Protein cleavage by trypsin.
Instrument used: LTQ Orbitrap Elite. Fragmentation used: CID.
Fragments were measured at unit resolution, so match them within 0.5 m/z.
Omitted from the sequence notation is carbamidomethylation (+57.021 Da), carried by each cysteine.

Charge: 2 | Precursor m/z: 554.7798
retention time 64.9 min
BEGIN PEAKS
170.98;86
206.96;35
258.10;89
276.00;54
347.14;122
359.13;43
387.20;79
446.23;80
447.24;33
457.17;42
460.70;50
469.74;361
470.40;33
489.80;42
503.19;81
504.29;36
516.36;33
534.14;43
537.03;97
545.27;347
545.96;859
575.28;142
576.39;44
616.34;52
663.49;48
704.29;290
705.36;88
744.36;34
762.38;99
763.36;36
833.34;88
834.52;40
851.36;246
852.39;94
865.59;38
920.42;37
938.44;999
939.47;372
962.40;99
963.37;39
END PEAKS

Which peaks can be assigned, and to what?
938.44: y8+ | 545.96: parent-H2O++ | 939.47: y8+ isotope | 469.74: y8++ | 704.29: y6+ | 851.36: y7+ | 575.28: y5+ | 347.14: y3+ | 962.40: b9+ | 762.38: b7+ | 852.39: y7+ isotope | 258.10: b3+ | 833.34: b8+ | 705.36: y6+ isotope | 170.98: b2+ | 446.23: y4+ | 387.20: b4-H2O+ | 276.00: y2+ | 460.70: y8-H2O++ | 576.39: y5+ isotope | 534.14: b5+ | 834.52: b8+ isotope | 963.37: b9+ isotope | 920.42: y8-H2O+ | 763.36: b7+ isotope | 744.36: b7-H2O+ | 447.24: y4+ isotope

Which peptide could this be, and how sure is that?
GISFEEVAEK - very strong

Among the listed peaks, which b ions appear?
b2, b3, b5, b7, b8 and b9.